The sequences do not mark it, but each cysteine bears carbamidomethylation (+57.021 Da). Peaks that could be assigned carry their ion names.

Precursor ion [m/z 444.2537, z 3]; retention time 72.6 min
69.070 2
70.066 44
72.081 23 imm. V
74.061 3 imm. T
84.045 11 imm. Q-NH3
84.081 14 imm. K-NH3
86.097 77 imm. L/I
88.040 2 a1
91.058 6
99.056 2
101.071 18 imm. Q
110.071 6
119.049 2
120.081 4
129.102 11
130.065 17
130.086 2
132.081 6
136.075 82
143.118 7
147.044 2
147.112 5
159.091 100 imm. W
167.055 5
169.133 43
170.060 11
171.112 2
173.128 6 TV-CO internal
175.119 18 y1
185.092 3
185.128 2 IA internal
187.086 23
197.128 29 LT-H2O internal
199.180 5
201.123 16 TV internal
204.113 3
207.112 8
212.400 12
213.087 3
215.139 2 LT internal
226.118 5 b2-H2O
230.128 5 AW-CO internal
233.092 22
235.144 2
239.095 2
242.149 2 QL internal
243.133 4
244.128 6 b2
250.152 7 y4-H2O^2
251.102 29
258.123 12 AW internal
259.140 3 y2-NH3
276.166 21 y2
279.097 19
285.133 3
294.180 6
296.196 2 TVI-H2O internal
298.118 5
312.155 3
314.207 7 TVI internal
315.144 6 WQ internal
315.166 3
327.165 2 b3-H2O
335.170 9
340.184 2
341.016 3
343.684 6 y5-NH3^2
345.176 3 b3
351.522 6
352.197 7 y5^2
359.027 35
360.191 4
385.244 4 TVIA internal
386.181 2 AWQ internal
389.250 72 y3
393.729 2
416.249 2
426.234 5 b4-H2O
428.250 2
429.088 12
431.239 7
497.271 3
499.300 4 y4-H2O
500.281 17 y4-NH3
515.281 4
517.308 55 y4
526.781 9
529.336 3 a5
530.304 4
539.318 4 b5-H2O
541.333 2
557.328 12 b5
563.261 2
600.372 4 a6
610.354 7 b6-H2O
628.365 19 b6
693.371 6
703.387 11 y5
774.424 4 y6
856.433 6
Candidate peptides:
* DKTVIAWQLTR: 99%
Formula: C60H99N17O17 | Explained intensity: 55% | Backbone bonds with an ion: 8 of 10 | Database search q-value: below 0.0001
Likely also present: YDPVYYVHFK (3+), giving y1 147.112, b2 279.097, y2 294.180, y3 431.239, y4 530.304, y5 693.371, y6 856.433

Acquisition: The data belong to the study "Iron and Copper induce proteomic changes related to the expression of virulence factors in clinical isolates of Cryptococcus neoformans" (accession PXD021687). The specimen is from Cryptococcus neoformans VNI. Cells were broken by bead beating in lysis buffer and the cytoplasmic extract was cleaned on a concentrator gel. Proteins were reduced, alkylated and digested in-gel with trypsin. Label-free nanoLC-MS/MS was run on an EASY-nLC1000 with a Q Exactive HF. Sample details: strain: clinical isolate 2807 (VNI); material: cytoplasmic protein extract of yeast cells; medium: minimal medium. The peptides come from proteins digested with trypsin. Acquisition was done on Q Exactive HF.